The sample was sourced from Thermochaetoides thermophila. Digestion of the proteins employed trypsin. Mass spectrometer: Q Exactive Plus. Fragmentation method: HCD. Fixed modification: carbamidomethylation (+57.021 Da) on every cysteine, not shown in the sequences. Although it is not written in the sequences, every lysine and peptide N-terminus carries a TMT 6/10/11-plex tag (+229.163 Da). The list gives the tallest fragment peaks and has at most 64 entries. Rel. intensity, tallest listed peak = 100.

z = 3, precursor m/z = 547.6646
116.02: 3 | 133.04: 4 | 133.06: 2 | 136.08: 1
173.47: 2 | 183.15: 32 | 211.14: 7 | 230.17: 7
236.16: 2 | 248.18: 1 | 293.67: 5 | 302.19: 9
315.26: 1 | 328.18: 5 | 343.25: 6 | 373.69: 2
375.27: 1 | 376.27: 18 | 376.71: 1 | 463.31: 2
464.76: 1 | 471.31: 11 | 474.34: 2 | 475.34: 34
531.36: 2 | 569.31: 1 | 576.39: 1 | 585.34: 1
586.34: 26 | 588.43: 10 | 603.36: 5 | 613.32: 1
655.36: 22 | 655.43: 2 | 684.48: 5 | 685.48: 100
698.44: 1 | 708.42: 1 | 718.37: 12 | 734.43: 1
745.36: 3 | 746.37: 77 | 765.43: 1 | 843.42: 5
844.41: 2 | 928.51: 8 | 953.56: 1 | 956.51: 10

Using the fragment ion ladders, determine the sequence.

The uncharged mass of the precursor at m/z 547.6646 (3+) is 1639.972 Da.

Reading the y ions from the C-terminus, with water plus a proton (19.018) as the start:
y1 376.27: +357.25 = K(+229.16)
y2 475.34: +99.07 = V
y3 588.43: +113.09 = L/I
y4 685.48: +97.05 = P
From the final y ion to the full peptide (MH+): 955.50 = unidentified residues

Start at 1.007 (a proton) and follow the b series from the N-terminus:
b2 471.31: +470.30 = a mass that would fit L/I + Q, after taking off the terminal +229.16
b3 586.34: +115.03 = D
b4 746.37: +160.03 = C(+57.02)
b5 843.42: +97.05 = P
b6 956.51: +113.09 = L/I

These steps get as far as (470.30 Da)DCPLPLVK, leaving the gaps open. L stands for leucine or isoleucine, which have the same mass.

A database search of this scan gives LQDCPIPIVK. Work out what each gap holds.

470.30 = [TMT6plex]-LQ (calculated 470.306)
Total: 1639.974 Da calculated, 1639.972 Da from the precursor.

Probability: 99%
Interpreted peaks: 376.27: y1 | 475.34: y2 | 588.43: y3 | 685.48: y4 | 343.25: y4++ | 471.31: b2 | 586.34: b3 | 746.37: b4 | 843.42: b5 | 956.51: b6 | 569.31: b3-NH3 | 315.26: a1 | 718.37: a4 | 928.51: a6 | 183.15: internal PI-CO | 211.14: internal PI | 133.04: immonium C(cam) | 230.17: whole tag